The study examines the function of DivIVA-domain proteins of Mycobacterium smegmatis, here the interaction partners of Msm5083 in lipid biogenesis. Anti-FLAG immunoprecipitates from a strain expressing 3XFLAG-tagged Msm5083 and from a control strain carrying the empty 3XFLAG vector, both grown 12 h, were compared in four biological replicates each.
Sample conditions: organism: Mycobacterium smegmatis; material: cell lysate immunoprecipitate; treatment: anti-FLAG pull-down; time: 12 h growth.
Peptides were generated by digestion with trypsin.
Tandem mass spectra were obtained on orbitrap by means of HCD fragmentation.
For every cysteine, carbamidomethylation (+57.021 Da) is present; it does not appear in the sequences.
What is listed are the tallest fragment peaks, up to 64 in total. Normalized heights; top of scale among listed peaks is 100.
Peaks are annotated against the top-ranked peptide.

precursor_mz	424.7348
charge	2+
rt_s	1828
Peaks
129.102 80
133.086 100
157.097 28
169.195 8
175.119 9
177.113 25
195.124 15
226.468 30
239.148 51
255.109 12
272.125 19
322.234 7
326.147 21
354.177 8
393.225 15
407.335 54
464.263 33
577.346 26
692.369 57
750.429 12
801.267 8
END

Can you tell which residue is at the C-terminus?
R = arginine.

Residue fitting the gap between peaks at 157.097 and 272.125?
The gap is 115.028, which matches aspartate (D), residue mass 115.027.

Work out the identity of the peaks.
175.119,y1 +R
393.225,y3 +FA
464.263,y4 +A
577.346,y5 +L
692.369,y6 +D
157.097,b2 +GV
272.125,b3 +D
129.102,a2

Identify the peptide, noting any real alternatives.
GVDLAFAR (99%)